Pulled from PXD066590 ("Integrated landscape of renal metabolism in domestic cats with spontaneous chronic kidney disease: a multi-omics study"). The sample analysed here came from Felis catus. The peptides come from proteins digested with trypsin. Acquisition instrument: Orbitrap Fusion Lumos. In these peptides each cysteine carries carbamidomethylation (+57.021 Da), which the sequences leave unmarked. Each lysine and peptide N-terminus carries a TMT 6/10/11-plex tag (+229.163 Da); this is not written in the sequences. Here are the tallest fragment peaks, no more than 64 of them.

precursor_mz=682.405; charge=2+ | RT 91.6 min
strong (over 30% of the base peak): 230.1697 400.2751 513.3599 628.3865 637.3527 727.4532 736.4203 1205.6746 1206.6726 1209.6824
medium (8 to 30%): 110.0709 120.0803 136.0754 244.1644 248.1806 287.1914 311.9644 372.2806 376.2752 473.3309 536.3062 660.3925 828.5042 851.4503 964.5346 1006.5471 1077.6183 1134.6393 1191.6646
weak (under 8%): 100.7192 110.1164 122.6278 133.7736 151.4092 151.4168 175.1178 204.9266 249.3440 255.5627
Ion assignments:
| m/z | ion |
|---|---|
| 628.3865 | b4 |
| 230.1697 | cleaved tag |
| 736.4203 | y4 |
| 637.3527 | y3 |
| 727.4532 | b5 |
| 513.3599 | b3 |
| 400.2751 | b2 |
| 536.3062 | y2 |
| 376.2752 | y1 |
| 851.4503 | y5 |
| 964.5346 | y6 |
| 287.1914 | b1 |
| 828.5042 | b6 |
| 372.2806 | a2 |
| 1077.6183 | y7 |
Best match: GLLDVTCK
Posterior probability: 99%
Mods: only the fixed ones
Molecular formula: C54[13C]8H108N12[15N]2O17S
Monoisotopic mass: 1362.7947 Da
Matched intensity: 58%
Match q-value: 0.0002
Order not fixed by the main ion series: none